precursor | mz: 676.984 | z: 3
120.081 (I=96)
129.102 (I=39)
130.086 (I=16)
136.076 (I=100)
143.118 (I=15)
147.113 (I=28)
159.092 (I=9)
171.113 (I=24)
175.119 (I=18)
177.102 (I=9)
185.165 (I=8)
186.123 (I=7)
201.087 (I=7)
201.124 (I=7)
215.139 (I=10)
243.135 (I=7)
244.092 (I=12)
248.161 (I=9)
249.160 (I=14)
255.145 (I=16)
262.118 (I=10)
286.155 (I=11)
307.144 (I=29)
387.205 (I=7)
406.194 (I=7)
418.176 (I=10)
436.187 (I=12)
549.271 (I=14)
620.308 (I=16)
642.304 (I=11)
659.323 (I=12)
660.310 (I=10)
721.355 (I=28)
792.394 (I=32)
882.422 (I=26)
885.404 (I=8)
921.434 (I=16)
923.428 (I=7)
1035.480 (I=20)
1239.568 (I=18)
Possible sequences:
1) VAEAEAAGADYVGSDEFVTK (0.90)
PTMs: none
Elemental formula: C88H133N21O34
Calculated monoisotopic mass: 2027.9324 Da
Cleavages seen: 6 of 19
Neutral mass: 2027.930 Da
Fragment annotation: 120.08 -> imm. F | 129.10 -> y1-H2O | 130.09 -> y1-NH3 | 136.08 -> imm. Y | 143.12 -> a2 | 147.11 -> y1 | 171.11 -> b2 | 201.09 -> int. AE | 201.12 -> int. VT | 244.09 -> int. GAD | 248.16 -> y2 | 642.30 -> b7 | 882.42 -> y8 | 885.40 -> b10
Probable co-eluting peptide: IGFNEATALEC(cam)K/2 at m/z 676.83, with 307.14 -> y2 | 436.19 -> y3 | 549.27 -> y4 | 620.31 -> y5 | 721.36 -> y6 | 792.39 -> y7 | 921.43 -> y8 | 1035.48 -> y9 | 1239.57 -> y11

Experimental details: Proteins were subjected to digestion with trypsin. Run on Q Exactive HF, fragmented with HCD.